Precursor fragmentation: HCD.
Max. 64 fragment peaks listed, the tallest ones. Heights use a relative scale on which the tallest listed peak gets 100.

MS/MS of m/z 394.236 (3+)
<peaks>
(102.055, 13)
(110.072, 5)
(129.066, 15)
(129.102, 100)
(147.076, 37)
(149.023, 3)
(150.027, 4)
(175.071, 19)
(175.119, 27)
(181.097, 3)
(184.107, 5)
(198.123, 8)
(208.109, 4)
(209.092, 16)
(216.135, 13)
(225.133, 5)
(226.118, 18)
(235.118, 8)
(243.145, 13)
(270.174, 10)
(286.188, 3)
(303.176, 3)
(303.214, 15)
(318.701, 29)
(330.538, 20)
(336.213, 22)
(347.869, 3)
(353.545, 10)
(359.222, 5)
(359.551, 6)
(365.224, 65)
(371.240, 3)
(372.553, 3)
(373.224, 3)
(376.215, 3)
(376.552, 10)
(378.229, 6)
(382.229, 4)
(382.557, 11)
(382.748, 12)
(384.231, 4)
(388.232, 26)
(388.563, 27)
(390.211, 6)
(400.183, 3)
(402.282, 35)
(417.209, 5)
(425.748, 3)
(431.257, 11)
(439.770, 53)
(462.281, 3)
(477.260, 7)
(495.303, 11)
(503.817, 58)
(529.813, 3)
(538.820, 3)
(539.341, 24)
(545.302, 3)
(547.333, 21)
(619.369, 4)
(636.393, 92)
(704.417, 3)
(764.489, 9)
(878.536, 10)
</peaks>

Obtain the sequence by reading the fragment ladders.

The precursor ion (m/z 394.236, charge 3+) has a neutral mass of 1179.686 Da.

y ions in order from the C-terminus, measured from water plus a proton (19.018):
y1 175.119: +156.101 = R
y2 303.214: +128.095 = K
y3 402.282: +99.068 = V
y4 539.341: +137.059 = H
y5 636.393: +97.052 = P
y6 764.489: +128.096 = K
y7 878.536: +114.047 = N
Last y -> MH+ (whole peptide): 302.16 = an unread stretch

Here is the b series, read from the N-terminus and starting from a proton (1.007):
b2 175.071: +174.064 = possibly S + S
b4 417.209: +242.138 = a gap (could be E + L/I, or K + N, in either order)
b5 545.302: +128.093 = K

Between the cleavages of b 175.071 and y 878.536, by the precursor mass: 128.09 = K

These steps get as far as [174.064]KNKPHVKR, leaving the gaps open.

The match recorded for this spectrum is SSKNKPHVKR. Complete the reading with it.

174.064 Da is SS, whose residues add up to 174.064.
Whole peptide: calculated 1179.684 Da, measured 1179.686.

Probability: 0.99
Annotated peaks: immonium H (110.072), a(2)+ (147.076), b(2)+ (175.071), y(1)+ (175.119), internal-SK-H2O (198.123), internal-SK (216.135), internal-PH (235.118), internal-KN (243.145), y(4)++ (270.174), y(2)-NH3+ (286.188), y(2)+ (303.214), y(5)++ (318.701), y(8)+++ (336.213), y(9)+++ (365.224), internal-KNK (371.240), y(6)++ (382.748), p-H2O+++ (388.232), p-NH3+++ (388.563), b(7)++ (390.211), b(4)-NH3+ (400.183), y(3)+ (402.282), b(4)+ (417.209), y(7)-NH3++ (431.257), y(7)++ (439.770), internal-KPHV (462.281), internal-NKPH (477.260), y(8)-NH3++ (495.303), y(8)++ (503.817), y(9)-NH3++ (538.820), y(4)+ (539.341), b(5)+ (545.302), y(9)++ (547.333), y(5)-NH3+ (619.369), y(5)+ (636.393), y(6)+ (764.489), y(7)+ (878.536)